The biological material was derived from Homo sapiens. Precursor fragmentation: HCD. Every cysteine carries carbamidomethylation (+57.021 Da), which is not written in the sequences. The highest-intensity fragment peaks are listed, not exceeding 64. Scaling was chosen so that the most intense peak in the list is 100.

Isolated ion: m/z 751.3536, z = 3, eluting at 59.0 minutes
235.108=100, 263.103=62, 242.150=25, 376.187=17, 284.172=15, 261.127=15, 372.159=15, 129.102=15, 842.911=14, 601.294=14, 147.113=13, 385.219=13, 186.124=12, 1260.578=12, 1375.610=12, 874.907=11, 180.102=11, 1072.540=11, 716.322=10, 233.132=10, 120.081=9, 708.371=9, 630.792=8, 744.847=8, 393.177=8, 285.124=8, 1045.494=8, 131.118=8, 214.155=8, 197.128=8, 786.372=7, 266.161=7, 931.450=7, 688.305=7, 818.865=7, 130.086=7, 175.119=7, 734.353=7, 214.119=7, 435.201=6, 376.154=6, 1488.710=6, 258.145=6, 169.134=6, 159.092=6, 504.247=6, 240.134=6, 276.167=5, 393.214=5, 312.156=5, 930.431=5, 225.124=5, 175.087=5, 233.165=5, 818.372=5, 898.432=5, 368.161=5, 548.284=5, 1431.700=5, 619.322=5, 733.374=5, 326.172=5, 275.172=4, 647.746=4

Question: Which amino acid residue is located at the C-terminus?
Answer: Lysine, K.

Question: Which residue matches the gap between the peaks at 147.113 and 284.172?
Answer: Gap of 137.059 observed, consistent with residue mass 137.059 for histidine (H).

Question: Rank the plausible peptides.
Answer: DFLQLM[+15.9949]IDSQNSKDSETHK
Estimated confidence: 0.99
Not ruled out: n/a

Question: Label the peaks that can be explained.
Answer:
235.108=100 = a2, 263.103=62 = b2, 242.150=25 = int(LQ), 376.187=17 = b3, 284.172=15 = y2, 261.127=15 = int(LM[+15.9949]), 372.159=15 = unassigned, 129.102=15 = y1-18, 842.911=14 = y15-64^2+, 601.294=14 = y5, 147.113=13 = y1, 385.219=13 = y3, 186.124=12 = unassigned, 1260.578=12 = y11, 1375.610=12 = y12, 874.907=11 = y15^2+, 180.102=11 = unassigned, 1072.540=11 = unassigned, 716.322=10 = y6, 233.132=10 = int(LM[+15.9949]-28), 120.081=9 = F immonium, 708.371=9 = unassigned, 630.792=8 = y11^2+, 744.847=8 = y13^2+, 393.177=8 = unassigned, 285.124=8 = unassigned, 1045.494=8 = y9, 131.118=8 = unassigned, 214.155=8 = int(LQ-28), 197.128=8 = unassigned, 786.372=7 = y14-64^2+, 266.161=7 = y2-18, 931.450=7 = y8, 688.305=7 = y12^2+, 818.865=7 = unassigned, 130.086=7 = y1-17, 175.119=7 = unassigned, 734.353=7 = unassigned, 214.119=7 = unassigned, 435.201=6 = unassigned, 376.154=6 = int(M[+15.9949]ID), 1488.710=6 = y13, 258.145=6 = unassigned, 169.134=6 = unassigned, 159.092=6 = unassigned, 504.247=6 = b4, 240.134=6 = unassigned, 276.167=5 = unassigned, 393.214=5 = unassigned, 312.156=5 = unassigned, 930.431=5 = y16-17^2+, 225.124=5 = unassigned, 175.087=5 = unassigned, 233.165=5 = unassigned, 818.372=5 = y14^2+, 898.432=5 = unassigned, 368.161=5 = unassigned, 548.284=5 = unassigned, 1431.700=5 = unassigned, 619.322=5 = unassigned, 733.374=5 = unassigned, 326.172=5 = unassigned, 275.172=4 = unassigned, 647.746=4 = unassigned

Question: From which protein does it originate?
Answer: Cytochrome P450 3A7 (CYP3A7, P24462), residues 270 to 288.

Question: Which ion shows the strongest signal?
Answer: At m/z 235.108: a2, corresponding to the first 2 residues (DF), charge 1+, minus CO.

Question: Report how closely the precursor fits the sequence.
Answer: Compared with the calculated m/z (751.3548), the error amounts to -1.6 ppm.